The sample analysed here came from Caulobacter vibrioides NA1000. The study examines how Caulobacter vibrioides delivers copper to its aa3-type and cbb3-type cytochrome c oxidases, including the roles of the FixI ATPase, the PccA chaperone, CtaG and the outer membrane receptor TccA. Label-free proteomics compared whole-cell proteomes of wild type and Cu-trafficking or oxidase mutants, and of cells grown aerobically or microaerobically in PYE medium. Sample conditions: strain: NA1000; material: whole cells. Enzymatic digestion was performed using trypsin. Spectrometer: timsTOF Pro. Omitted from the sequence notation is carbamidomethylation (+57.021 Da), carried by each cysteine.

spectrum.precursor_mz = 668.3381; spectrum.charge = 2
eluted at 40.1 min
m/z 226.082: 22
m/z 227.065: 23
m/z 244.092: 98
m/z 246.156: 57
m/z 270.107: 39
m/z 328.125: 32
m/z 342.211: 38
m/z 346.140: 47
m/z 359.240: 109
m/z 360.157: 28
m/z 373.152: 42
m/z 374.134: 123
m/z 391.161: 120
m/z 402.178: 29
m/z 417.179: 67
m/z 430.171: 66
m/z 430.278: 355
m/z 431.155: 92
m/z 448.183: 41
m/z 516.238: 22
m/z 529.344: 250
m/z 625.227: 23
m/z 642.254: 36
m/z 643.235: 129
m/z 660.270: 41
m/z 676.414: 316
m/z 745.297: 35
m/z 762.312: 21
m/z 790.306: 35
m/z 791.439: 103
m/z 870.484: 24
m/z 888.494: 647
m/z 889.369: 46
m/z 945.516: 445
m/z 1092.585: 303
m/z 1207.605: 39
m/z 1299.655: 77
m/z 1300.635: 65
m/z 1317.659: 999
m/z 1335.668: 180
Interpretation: QDFGPDFVALAR
Chance of being right: 0.99
Molecular formula: C61H90N16O18
Monoisotopic mass: 1334.6619 Da
Error: -0.2 ppm
Intensity explained: 74%
Backbone bonds with an ion: 10 of 11
From protein: Uncharacterized protein (CCNA_01929, A0A0H3C938)
Location: 84-95
Measured neutral mass: 1334.662 Da
Peak identities:
| m/z | ion |
|---|---|
| 226.08 | b2-H2O |
| 227.07 | b2-NH3 |
| 244.09 | b2 |
| 246.16 | y2 |
| 270.11 | int(GPD) |
| 342.21 | y3-NH3 |
| 359.24 | y3 |
| 360.16 | int(PDF) |
| 373.15 | b3-H2O |
| 374.13 | b3-NH3 |
| 391.16 | b3 |
| 417.18 | int(DFGP) |
| 430.17 | b4-H2O |
| 430.28 | y4 |
| 431.16 | b4-NH3 |
| 448.18 | b4 |
| 529.34 | y5 |
| 642.25 | b6-H2O |
| 643.24 | b6-NH3 |
| 676.41 | y6 |
| 790.31 | b7-NH3 |
| 791.44 | y7 |
| 870.48 | y8-H2O |
| 888.49 | y8 |
| 889.37 | b8-NH3 |
| 945.52 | y9 |
| 1092.59 | y10 |
| 1207.61 | y11 |
| 1335.67 | p |